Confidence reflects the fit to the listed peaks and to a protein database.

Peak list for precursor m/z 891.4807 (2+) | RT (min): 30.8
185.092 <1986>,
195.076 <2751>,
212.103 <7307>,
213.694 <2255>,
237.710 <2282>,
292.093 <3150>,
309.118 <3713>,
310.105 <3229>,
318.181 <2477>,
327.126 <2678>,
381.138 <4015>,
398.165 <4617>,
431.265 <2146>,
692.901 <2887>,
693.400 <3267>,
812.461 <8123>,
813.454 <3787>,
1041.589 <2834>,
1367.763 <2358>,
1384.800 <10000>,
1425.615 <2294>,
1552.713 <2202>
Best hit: NPDAPFVTKPGNILNGK
Posterior probability: 90%
Modified residues: none; Chemical formula: C80H128N22O24; Error: -0.2 ppm; Bonds covered: 7 of 16; Precursor neutral mass: 1780.947 Da
Annotated peaks: 318.18 y3, 431.27 y4, 812.46 y8, 1041.59 y10, 1384.80 y13, 692.90 y13^2, 212.10 b2, 327.13 b3, 398.17 b4, 1367.76 y13-NH3, 195.08 b2-NH3, 309.12 b3-H2O, 310.11 b3-NH3, 381.14 b4-NH3, 693.40 y13^2 M+1

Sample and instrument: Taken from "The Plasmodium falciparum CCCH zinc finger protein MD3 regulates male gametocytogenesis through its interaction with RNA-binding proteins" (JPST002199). BioID proximity labelling in gametocytes, streptavidin enrichment of biotinylated proteins, then LC-MS/MS proteomics. Conditions of this sample: organism: Plasmodium falciparum. Digestion: trypsin. Fragmentation technique: HCD.